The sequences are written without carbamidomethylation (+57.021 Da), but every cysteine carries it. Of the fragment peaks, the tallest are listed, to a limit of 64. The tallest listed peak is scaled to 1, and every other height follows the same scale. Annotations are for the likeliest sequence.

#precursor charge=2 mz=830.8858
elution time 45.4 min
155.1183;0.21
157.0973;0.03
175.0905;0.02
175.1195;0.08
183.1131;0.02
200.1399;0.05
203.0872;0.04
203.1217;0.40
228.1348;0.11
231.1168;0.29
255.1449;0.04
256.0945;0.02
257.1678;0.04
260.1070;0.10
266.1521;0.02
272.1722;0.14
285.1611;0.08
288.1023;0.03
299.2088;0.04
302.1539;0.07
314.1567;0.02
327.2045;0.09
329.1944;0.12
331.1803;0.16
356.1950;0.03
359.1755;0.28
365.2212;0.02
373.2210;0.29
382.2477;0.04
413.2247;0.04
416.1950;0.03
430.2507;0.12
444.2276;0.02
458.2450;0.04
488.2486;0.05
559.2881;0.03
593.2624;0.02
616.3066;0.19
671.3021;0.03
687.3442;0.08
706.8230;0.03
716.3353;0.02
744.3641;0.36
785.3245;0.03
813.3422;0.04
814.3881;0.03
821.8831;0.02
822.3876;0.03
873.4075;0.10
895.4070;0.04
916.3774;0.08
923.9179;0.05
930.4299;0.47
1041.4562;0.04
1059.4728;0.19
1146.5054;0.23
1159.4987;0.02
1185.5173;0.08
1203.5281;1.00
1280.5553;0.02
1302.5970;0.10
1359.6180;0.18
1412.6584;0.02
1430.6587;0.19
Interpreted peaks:
  157.0973 internal GV
  175.0905 internal MA-CO
  175.1195 y1
  203.0872 internal MA
  203.1217 a2
  228.1348 internal AGV
  231.1168 b2
  255.1449 y2-NH3
  260.1070 internal MAG
  272.1722 y2
  302.1539 b3
  331.1803 a4
  356.1950 y3-NH3
  359.1755 b4
  373.2210 y3
  430.2507 a5
  458.2450 b5
  488.2486 y4
  559.2881 y5
  593.2624 y13-H2O(2+)
  616.3066 y6
  671.3021 y15-H2O(2+)
  687.3442 y7
  706.8230 y16-H2O(2+)
  744.3641 y8
  821.8831 precursor-H2O(2+)
  822.3876 precursor-H2O(2+) iso1
  873.4075 y9
  930.4299 y10
  1041.4562 y11-H2O
  1059.4728 y11
  1146.5054 y12
  1185.5173 y13-H2O
  1203.5281 y13
  1302.5970 y14
  1359.6180 y15
  1430.6587 y16
Peptide call: VMAGVGSEGEGAGADTPR
Reliability: 99%
Alternatives: none found
Modifications: none; Formula: C66H109N21O27S; Share of listed intensity explained: 82%; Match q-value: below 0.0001; Neutral mass: 1659.757 Da; Stretches of unproven order: V1-M2

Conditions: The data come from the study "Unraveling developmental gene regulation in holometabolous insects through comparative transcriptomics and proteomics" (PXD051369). This one is from Bombyx mori. Recorded for this sample: material: whole animal; time: pupa, day 3 post-pupation; stage: pupa. The digesting enzyme was trypsin. Spectra were acquired by HCD fragmentation; the instrument was Orbitrap Exploris 480.